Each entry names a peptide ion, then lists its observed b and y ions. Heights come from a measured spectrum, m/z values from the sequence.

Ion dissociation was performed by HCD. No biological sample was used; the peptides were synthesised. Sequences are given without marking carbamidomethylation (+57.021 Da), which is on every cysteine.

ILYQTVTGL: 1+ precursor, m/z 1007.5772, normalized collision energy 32
132.102 : 3% = y(1)+
189.123 : 5% = y(2)+
227.175 : 100% = b(2)+
290.171 : 42% = y(3)+
389.239 : 7% = y(4)+
390.239 : 44% = b(3)+
490.287 : 14% = y(5)+
518.297 : 29% = b(4)+
618.346 : 9% = y(6)+
619.345 : 45% = b(5)+
718.413 : 12% = b(6)+
781.409 : 4% = y(7)+
819.461 : 9% = b(7)+
876.483 : 3% = b(8)+

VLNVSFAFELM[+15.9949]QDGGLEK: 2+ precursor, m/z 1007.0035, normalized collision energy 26
147.113 : 3% = y(1)+
213.160 : 5% = b(2)+
276.155 : 5% = y(2)+
327.203 : 21% = b(3)+
389.239 : 1% = y(3)+
426.271 : 9% = b(4)+
446.261 : 1% = y(4)+
503.282 : 6% = y(5)+
513.303 : 5% = b(5)+
618.309 : 7% = y(6)+
660.372 : 4% = b(6)+
731.409 : 8% = b(7)+
746.368 : 7% = y(7)+
794.372 : 2% = y(14)++
843.906 : 1% = y(15)++
878.477 : 4% = b(8)+
893.403 : 12% = y(8)+
900.927 : 4% = y(16)++
957.469 : 2% = y(17)++
1006.487 : 100% = y(9)+
1007.520 : 100% = b(9)+
1120.604 : 2% = b(10)+
1135.530 : 18% = y(10)+
1282.598 : 23% = y(11)+
1353.635 : 16% = y(12)+
1500.704 : 9% = y(13)+
1587.736 : 14% = y(14)+

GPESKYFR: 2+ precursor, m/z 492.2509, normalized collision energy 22
155.081 : 49% = b(2)+
175.119 : 18% = y(1)+
284.124 : 56% = b(3)+
322.187 : 15% = y(2)+
350.692 : 11% = y(5)++
371.156 : 26% = b(4)+
415.214 : 26% = y(6)++
463.740 : 49% = y(7)++
485.251 : 81% = y(3)+
499.251 : 26% = b(5)+
613.346 : 36% = y(4)+
662.314 : 10% = b(6)+
700.378 : 100% = y(5)+
809.383 : 8% = b(7)+
829.420 : 45% = y(6)+

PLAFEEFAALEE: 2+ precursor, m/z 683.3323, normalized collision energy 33
148.060 : 98% = y(1)+
211.144 : 27% = b(2)+
277.103 : 43% = y(2)+
282.181 : 39% = b(3)+
390.187 : 14% = y(3)+
429.250 : 28% = b(4)+
461.224 : 5% = y(4)+
532.261 : 4% = y(5)+
558.292 : 42% = b(5)+
687.335 : 79% = b(6)+
808.372 : 4% = y(7)+
834.403 : 69% = b(7)+
905.440 : 95% = b(8)+
976.477 : 100% = b(9)+
1089.562 : 9% = b(10)+

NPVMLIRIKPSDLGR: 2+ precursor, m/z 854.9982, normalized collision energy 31
175.119 : 33% = y(1)+
212.103 : 10% = b(2)+
311.171 : 27% = b(3)+
345.224 : 100% = y(3)+
442.212 : 17% = b(4)+
555.296 : 10% = b(5)+
644.336 : 17% = y(6)+
772.431 : 14% = y(7)+
824.481 : 6% = b(7)+

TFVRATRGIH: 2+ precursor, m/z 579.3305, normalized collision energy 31
156.077 : 100% = y(1)+
249.123 : 30% = b(2)+
326.182 : 13% = y(3)+
416.743 : 10% = b(7)++
445.254 : 8% = b(8)++
455.272 : 9% = y(8)++
501.796 : 45% = b(9)++
504.293 : 15% = b(4)+
583.331 : 10% = y(5)+
654.368 : 23% = y(6)+
832.479 : 15% = b(7)+

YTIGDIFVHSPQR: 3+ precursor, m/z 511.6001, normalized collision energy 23
175.119 : 1% = y(1)+
265.118 : 29% = b(2)+
312.664 : 2% = y(5)++
400.230 : 2% = y(3)+
435.733 : 2% = y(7)++
487.262 : 4% = y(4)+
492.275 : 6% = y(8)++
549.788 : 3% = y(9)++
578.299 : 45% = y(10)++
624.321 : 6% = y(5)+
634.841 : 100% = y(11)++
685.365 : 25% = y(12)++
723.390 : 3% = y(6)+
870.458 : 3% = y(7)+